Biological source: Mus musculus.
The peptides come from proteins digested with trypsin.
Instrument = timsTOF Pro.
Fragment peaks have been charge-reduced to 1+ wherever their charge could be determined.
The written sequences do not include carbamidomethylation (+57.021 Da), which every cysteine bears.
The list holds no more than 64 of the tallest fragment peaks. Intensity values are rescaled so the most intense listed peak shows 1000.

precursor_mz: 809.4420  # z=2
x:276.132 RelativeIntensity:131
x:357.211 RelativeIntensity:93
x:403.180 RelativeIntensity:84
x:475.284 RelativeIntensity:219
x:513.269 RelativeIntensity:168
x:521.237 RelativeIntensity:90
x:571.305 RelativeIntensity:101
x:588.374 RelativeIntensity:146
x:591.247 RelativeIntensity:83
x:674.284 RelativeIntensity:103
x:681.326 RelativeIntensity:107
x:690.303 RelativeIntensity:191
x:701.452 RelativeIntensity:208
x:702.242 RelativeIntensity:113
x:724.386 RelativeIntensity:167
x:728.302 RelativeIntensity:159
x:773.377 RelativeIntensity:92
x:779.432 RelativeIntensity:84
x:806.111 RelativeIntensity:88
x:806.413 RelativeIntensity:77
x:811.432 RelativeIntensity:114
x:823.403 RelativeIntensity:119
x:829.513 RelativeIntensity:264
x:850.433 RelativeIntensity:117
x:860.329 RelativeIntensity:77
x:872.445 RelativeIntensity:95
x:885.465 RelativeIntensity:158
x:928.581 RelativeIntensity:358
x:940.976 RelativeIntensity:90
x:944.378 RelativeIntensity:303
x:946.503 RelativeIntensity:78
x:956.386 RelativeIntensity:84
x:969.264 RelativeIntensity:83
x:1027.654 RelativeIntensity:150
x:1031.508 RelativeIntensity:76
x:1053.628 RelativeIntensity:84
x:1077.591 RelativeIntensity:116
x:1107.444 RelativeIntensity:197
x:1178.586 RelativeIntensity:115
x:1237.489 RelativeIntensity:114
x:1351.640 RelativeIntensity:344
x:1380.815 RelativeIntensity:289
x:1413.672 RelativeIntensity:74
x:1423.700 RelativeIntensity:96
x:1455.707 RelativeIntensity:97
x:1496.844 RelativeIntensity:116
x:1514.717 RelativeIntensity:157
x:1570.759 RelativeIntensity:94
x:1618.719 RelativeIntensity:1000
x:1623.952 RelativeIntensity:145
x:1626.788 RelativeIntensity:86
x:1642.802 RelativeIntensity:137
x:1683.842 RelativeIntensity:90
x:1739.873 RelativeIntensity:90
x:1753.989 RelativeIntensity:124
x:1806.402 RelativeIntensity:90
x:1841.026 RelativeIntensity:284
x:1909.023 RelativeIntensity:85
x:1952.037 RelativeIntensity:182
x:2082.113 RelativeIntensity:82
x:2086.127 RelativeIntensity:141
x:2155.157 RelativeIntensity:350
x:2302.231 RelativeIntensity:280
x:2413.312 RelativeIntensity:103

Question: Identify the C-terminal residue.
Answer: The residue is lysine (K).

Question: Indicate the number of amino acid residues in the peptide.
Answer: The peptide is 15 residues long.

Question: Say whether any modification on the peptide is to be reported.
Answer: Yes, as follows: deamidation on N5.

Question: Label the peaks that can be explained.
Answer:
475.284,y4
588.374,y5
701.452,y6
829.513,y7
928.581,y8
1027.654,y9
276.132,b3
591.247,b6
690.303,b7

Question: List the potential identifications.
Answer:
- AFGEN(deam)AVVQLISLQK: very likely, 95%

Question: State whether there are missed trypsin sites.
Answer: Missed cleavages: none.

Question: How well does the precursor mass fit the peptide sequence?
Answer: Calculated m/z 809.4460 implies an error of -4.9 ppm.